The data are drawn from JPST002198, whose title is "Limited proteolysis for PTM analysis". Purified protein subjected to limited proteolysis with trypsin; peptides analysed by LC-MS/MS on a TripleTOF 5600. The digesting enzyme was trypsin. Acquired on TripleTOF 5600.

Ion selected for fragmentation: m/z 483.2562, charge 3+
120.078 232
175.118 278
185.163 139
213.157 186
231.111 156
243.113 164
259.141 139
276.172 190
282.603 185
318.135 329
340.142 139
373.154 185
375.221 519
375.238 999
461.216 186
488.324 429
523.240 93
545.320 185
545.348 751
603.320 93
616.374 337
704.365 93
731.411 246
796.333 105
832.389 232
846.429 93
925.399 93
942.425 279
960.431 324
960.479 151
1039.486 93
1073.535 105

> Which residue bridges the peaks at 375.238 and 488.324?
The gap comes to 113.086. The residue that fits is leucine or isoleucine (L/I), residue mass 113.084.

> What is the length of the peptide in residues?
Residues: 13.

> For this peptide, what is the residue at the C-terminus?
Arginine, R.

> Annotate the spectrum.
175.118 is y1, 185.163 is a2, 213.157 is b2, 243.113 is int NQ, 259.141 is y2-NH3, 276.172 is y2, 375.238 is y3, 488.324 is y4, 545.348 is y5, 616.374 is y6, 731.411 is y7, 832.389 is b7, 846.429 is y8, 942.425 is b9-H2O, 960.431 is b9, 1073.535 is b10

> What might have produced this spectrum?
  VLNQFDDAGIVTR | confident

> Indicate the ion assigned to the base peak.
m/z 375.238 = y3; the last 3 residues (VTR), charge 1+.

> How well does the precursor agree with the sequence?
Compared with the calculated m/z (483.2562), the error amounts to +0.1 ppm.

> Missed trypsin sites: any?
Zero missed sites.